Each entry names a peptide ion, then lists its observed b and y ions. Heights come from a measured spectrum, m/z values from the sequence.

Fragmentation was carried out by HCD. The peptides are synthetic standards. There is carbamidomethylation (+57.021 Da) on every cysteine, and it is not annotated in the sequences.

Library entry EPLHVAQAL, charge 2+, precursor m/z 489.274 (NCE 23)
132.102	91	y1
203.139	100	y2
331.198	10	y3
388.208	13	b7^2
402.235	3	y4
423.727	26	b8^2
424.753	3	y8^2
477.246	3	b4
576.314	6	b5
638.362	3	y6
647.351	13	b6
751.446	1	y7
775.410	35	b7
846.447	37	b8

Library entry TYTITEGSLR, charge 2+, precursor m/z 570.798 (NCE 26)
175.119	2	y1
265.118	38	b2
331.677	1	y6^2
366.166	18	b3
375.235	2	y3
432.257	16	y4
438.743	3	y8^2
479.250	2	b4
520.275	2	y9^2
561.299	16	y5
580.298	1	b5
662.347	71	y6
775.431	30	y7
876.479	100	y8
1039.542	1	y9

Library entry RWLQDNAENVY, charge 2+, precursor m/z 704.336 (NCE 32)
182.081	19	y1
281.150	14	y2
343.188	8	b2
350.182	2	b5^2
395.193	1	y3
407.204	8	b6^2
442.722	33	b7^2
456.272	29	b3
507.244	5	b8^2
524.235	2	y4
564.265	5	b9^2
584.330	36	b4
613.799	39	b10^2
699.357	34	b5
813.400	43	b6
884.437	55	b7
1013.480	78	b8
1127.523	100	b9
1226.591	5	b10

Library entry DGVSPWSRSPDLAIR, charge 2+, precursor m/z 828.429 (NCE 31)
175.119	23	y1
272.124	6	b3
288.203	2	y2
359.156	3	b4
359.240	2	y3
472.324	54	y4
649.354	5	y11^2
692.870	2	y12^2
770.915	100	y14^2
885.421	2	b8
972.453	1	b9
1069.506	5	b10
1184.533	22	b11
1297.617	1	b12
1368.654	4	b13
1481.738	4	b14

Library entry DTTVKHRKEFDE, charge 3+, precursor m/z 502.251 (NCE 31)
148.060	29	y1
217.082	16	b2
263.087	6	y2
318.130	3	b3
480.730	11	y7^2
544.778	21	y8^2
548.299	4	b9^2
594.312	26	y9^2
621.833	21	b10^2
644.836	100	y10^2
679.347	34	b11^2
695.360	9	y11^2
823.394	2	y6
960.453	6	y7
1088.548	3	y8

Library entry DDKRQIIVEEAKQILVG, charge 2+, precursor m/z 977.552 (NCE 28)
713.388	8	b12^2
777.418	33	b13^2
833.960	58	b14^2
862.525	38	y15^2
869.484	8	b7
890.502	75	b15^2
920.039	4	y16^2
940.036	100	b16^2
968.552	17	b8
1097.595	4	b9
1297.675	4	b11

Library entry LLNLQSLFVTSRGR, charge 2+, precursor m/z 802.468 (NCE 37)
175.119	42	y1
227.175	65	b2
232.140	17	y2
341.218	100	b3
454.302	14	b4
576.321	17	y5
632.362	16	y11^2
675.390	12	y6
689.383	31	y12^2
745.926	28	y13^2
822.458	20	y7
1022.574	29	y9
1150.633	23	y10

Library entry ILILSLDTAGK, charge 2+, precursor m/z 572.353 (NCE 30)
147.113	2	y1
204.134	4	y2
227.175	99	b2
275.171	5	y3
340.259	23	b3
376.219	11	y4
453.344	2	b4
459.269	2	y9^2
491.246	10	y5
604.330	12	y6
691.362	73	y7
804.446	79	y8
917.530	100	y9
1030.614	16	y10